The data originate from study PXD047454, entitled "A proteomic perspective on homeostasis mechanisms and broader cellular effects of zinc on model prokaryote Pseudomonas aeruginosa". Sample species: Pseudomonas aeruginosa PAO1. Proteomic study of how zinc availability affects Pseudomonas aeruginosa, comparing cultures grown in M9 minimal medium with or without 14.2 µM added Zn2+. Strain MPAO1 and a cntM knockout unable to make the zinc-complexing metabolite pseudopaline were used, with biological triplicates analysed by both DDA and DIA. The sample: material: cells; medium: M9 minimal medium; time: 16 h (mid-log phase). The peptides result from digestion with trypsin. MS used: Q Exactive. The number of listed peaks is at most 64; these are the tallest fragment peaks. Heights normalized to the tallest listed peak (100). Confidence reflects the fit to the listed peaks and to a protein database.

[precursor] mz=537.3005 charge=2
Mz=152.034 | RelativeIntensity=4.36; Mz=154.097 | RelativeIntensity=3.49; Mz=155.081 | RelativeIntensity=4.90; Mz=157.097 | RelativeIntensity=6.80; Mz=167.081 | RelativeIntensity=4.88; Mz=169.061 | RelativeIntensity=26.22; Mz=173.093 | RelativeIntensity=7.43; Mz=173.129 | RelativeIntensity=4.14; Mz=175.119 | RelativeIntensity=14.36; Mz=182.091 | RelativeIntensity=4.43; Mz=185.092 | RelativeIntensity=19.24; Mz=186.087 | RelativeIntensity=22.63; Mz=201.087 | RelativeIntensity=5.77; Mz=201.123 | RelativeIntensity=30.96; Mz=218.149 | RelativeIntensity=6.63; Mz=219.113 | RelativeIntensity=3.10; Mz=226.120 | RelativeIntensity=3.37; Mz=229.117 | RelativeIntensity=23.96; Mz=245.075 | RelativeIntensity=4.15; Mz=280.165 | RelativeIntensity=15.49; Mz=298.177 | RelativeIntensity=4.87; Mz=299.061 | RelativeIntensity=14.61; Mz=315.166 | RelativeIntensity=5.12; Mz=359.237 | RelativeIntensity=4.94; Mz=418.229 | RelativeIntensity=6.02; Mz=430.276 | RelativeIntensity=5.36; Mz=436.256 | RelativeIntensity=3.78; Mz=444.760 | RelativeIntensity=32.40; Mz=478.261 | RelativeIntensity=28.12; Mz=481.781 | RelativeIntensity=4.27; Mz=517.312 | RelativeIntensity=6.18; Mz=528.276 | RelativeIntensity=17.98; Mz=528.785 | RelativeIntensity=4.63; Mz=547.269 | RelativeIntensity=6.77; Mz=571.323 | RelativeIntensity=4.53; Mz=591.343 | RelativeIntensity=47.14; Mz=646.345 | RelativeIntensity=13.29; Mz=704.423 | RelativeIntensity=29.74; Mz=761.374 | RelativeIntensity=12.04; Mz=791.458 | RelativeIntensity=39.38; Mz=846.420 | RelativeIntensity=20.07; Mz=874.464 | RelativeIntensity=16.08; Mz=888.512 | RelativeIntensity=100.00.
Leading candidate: GQPSILTTTR, confident
Chemical formula: C45H80N14O16
Theoretical neutral mass: 1072.5877 Da
Error: -1.1 ppm
Backbone bonds with an ion: 6 of 9
From protein: Lipopolysaccharide export system protein LptC (lptC, Q9HVV8)
Organism: Pseudomonas aeruginosa
Precursor neutral mass: 1072.586 Da
Identified fragments:
175.119  y1
478.261  y4
591.343  y5
704.423  y6
791.458  y7
888.512  y8
444.760  y8²⁺
186.087  b2
169.061  b2-NH3
528.785  p-NH3²⁺
157.097  int. PS-CO
167.081  int. PS-H2O
173.129  int. SI-CO
185.092  int. PS
201.123  int. SI
226.120  int. QP
280.165  int. PSI-H2O
298.177  int. PSI